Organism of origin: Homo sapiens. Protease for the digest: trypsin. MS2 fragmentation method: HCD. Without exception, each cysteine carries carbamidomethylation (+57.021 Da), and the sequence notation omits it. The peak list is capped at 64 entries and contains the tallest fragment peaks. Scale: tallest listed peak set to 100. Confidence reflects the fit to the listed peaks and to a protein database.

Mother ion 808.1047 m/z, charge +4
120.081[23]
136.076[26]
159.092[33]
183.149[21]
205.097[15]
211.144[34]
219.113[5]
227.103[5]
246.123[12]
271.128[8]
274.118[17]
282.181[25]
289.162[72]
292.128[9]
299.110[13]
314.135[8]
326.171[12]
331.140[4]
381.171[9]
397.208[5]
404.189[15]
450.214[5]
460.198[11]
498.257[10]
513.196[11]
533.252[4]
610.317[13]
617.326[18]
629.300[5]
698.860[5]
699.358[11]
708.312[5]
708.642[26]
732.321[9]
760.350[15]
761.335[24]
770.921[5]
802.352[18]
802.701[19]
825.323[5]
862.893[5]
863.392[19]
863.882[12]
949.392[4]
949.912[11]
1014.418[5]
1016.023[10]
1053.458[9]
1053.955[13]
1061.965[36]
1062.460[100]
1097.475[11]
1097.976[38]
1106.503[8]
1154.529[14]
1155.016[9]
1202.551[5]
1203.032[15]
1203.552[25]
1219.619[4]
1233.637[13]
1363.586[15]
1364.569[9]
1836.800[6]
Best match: FGSWMTDPLAPEGDNRVWYMDGYHN(+0.98)NR (confidence 95%)
PTMs: deamidation on N25
Elemental formula: C143H197N39O44S2
Calculated monoisotopic mass: 3228.3818 Da
Error: +2.4 ppm
Protein match: Noelin (OLFM1, Q99784)
Organism: Homo sapiens
Order taken from the database: F1-G2, W4-D7, G13-D14, N15-D21, G22-Y23, N26-R27
Identified fragments: y2 = 289.162, y3 = 404.189, y4++ = 271.128, y6 = 761.335, y6++ = 381.171, y13++ = 863.392, y15++ = 949.392, y17++ = 1062.460, y17+++ = 708.642, y18++ = 1097.976, y18+++ = 732.321, y19++ = 1154.529, y20++ = 1203.032, y20+++ = 802.352, b2 = 205.097, b3 = 292.128, b7 = 825.323, b10 = 1106.503, b11 = 1203.552, y17-H2O++ = 1053.458, y17-NH3++ = 1053.955, b3-H2O = 274.118, b4-H2O = 460.198, int PL-CO = 183.149, int PL = 211.144, int PE = 227.103, int PLA = 282.181, int TDP = 314.135, int DPL = 326.171, int GSW = 331.140, int DPLA = 397.208, int PEGDN = 513.196, imm(F) = 120.081, imm(Y) = 136.076, imm(W) = 159.092